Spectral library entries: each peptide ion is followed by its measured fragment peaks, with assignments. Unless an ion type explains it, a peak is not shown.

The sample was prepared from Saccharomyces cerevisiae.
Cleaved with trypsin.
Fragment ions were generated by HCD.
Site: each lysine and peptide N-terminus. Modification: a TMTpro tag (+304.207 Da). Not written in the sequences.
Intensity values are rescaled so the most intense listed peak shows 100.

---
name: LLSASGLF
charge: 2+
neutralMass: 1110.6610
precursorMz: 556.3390
productMz: [120.081, 166.086, 279.171, 305.214, 390.304, 418.299, 531.383, 600.404, 618.414, 661.461, 671.439, 689.452, 758.472, 776.483, 815.495, 833.505, 946.590]
abundance: [31, 23, 8, 13, 10, 53, 53, 35, 39, 5, 5, 26, 5, 28, 35, 100, 5]
annotation: ["Imm-F", "y1", "y2", "tag ion", "a1", "b1", "b2", "b3-H2O", "b3", "a4", "b4-H2O", "b4", "b5-H2O", "b5", "b6-H2O", "b6", "b7"]
Match probability: 99%

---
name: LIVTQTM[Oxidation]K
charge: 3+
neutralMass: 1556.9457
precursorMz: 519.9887
productMz: [212.103, 230.113, 267.682, 299.681, 305.214, 318.206, 341.200, 350.205, 390.304, 405.229, 418.299, 451.320, 503.387, 531.383, 534.357, 598.356, 602.457, 630.451, 635.405, 699.403, 713.488, 731.499, 763.464, 810.435, 827.460, 859.557]
abundance: [5, 9, 10, 6, 12, 6, 2, 5, 9, 4, 59, 53, 7, 100, 24, 20, 5, 61, 22, 19, 16, 17, 2, 3, 2, 5]
annotation: ["internal TQ-H2O", "internal TQ", "y2-CH4SO^2", "y2^2", "tag ion", "y3-CH4SO^2", "y3-H2O^2", "y3^2", "a1", "y4-H2O^2", "b1", "y1", "a2", "b2", "y2-CH4SO", "y2", "a3", "b3", "y3-CH4SO", "y3", "b4-H2O", "b4", "y4-CH4SO", "y4-NH3", "y4", "b5"]
Match probability: 99%

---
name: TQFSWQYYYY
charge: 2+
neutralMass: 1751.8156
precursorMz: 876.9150
productMz: [120.081, 136.075, 159.091, 246.123, 264.134, 274.118, 292.129, 305.214, 315.145, 327.133, 345.144, 406.262, 534.320, 653.393, 664.362, 681.388, 740.426, 750.410, 768.420, 926.504, 936.488, 954.499, 1054.563, 1064.548, 1082.558, 1217.626, 1245.621]
abundance: [12, 100, 42, 7, 7, 7, 5, 7, 15, 8, 14, 10, 23, 11, 18, 37, 4, 31, 72, 12, 8, 26, 8, 4, 52, 8, 14]
annotation: ["Imm-F", "Imm-Y", "Imm-W", "internal SW-CO", "internal QY-CO", "internal SW", "internal QY", "tag ion", "internal WQ", "y2-H2O", "y2", "b1", "b2", "a3", "b3-NH3", "b3", "a4", "b4-H2O", "b4", "a5", "b5-H2O", "b5", "a6", "b6-H2O", "b6", "a7", "b7"]
Match probability: 99%